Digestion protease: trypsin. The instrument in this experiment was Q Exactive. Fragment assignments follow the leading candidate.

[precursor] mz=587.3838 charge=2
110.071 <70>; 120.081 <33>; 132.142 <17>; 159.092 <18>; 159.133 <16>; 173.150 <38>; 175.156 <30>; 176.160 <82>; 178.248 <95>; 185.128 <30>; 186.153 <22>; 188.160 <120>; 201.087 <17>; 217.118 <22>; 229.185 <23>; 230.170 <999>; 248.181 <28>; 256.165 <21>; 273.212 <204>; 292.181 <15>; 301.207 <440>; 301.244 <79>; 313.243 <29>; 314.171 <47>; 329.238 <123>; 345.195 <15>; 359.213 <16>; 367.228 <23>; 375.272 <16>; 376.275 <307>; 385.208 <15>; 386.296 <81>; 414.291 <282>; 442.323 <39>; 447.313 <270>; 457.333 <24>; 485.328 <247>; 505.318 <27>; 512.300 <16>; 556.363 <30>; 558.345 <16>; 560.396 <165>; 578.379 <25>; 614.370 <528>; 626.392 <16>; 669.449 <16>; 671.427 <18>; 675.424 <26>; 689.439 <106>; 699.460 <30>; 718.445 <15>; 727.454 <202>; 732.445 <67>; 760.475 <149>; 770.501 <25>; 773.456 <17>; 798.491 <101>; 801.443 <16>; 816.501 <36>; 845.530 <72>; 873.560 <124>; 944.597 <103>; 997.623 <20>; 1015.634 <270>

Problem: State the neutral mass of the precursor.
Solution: With 1.00728 as the proton mass, (m/z − 1.00728) × 2 = 1172.753 Da.

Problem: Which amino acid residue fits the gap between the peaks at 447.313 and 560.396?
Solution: Subtraction gives 113.083, which matches the residue mass of leucine or isoleucine (L/I) (113.084).

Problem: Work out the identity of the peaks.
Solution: 376.275 y1 +K(tmt); 447.313 y2 +A; 560.396 y3 +I; 689.439 y4 +E; 760.475 y5 +A; 873.560 y6 +L; 301.207 b1 +(tmt)-A; 414.291 b2 +L; 485.328 b3 +A; 614.370 b4 +E; 727.454 b5 +I; 798.491 b6 +A; 671.427 y4-H2O; 273.212 a1; 386.296 a2; 457.333 a3; 699.460 a5; 770.501 a6; 578.379 parent-H2O 2+; 185.128 internal LA; 201.087 internal AE; 314.171 internal LAE; 385.208 internal AEIA; 230.170 intact tag

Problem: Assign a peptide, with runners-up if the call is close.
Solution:
- (tmt)-ALAEIAK(tmt), probability 98%

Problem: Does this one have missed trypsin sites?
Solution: None.

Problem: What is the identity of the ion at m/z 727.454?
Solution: At m/z 727.454: b5, corresponding to the first 5 residues (ALAEI), charge 1+.

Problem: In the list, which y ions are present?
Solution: y1, y2, y3, y4, y5 and y6.